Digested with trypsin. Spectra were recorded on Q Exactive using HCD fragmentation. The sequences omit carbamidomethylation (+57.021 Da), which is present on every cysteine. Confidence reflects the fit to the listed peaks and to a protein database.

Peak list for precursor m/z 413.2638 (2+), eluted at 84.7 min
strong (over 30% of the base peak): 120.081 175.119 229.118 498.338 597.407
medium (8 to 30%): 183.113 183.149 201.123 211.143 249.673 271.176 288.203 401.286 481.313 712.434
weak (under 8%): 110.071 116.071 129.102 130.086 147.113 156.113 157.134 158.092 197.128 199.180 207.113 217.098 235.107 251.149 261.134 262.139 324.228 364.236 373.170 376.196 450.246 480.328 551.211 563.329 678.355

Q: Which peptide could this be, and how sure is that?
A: IDVPILR
Match confidence: very high, 99%

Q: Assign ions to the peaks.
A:
y1	175.119
y2	288.203
y3	401.286
y4	498.338
y4^2	249.673
y5	597.407
y6	712.434
b2	229.118
y1-NH3	158.092
y2-NH3	271.176
y4-H2O	480.328
y4-NH3	481.313
a2	201.123
int(PI-CO)	183.149
int(VP)	197.128
int(PI)	211.143
int(PIL)	324.228